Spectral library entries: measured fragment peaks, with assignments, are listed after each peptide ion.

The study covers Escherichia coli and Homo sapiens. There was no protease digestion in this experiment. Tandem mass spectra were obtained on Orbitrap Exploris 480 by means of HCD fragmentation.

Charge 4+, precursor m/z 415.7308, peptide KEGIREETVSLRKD
[129.102, 161] [134.045, 54](y1) [173.129, 61] [213.123, 70] [309.681, 168](y5 2+) [359.217, 48](y6 2+) [382.718, 70] [406.974, 60] [407.222, 82] [411.475, 888](parent-NH3 4+)
[411.725, 626](parent-NH3 4+ iso1) [413.209, 101](b7-NH3 2+) [418.242, 99](y3) [421.721, 88](b7 2+) [454.725, 72] [458.250, 63] [463.244, 83](b8-H2O 2+) [463.733, 230](b8-NH3 2+) [468.260, 159](y12 3+) [472.246, 197](b8 2+)
[485.321, 101](int. SLRK) [499.266, 64] [505.268, 157] [509.953, 85] [511.274, 226](y13 3+) [531.325, 197](y4) [567.289, 48] [585.301, 48] [601.336, 106](y5-NH3) [618.357, 999](y5)
[668.338, 49] [686.351, 125] [696.336, 81] [700.391, 54](y6-NH3) [701.891, 67](y12 2+) [708.897, 49] [714.340, 87] [717.422, 145](y6) [797.377, 164] [815.390, 159]
Certainty: high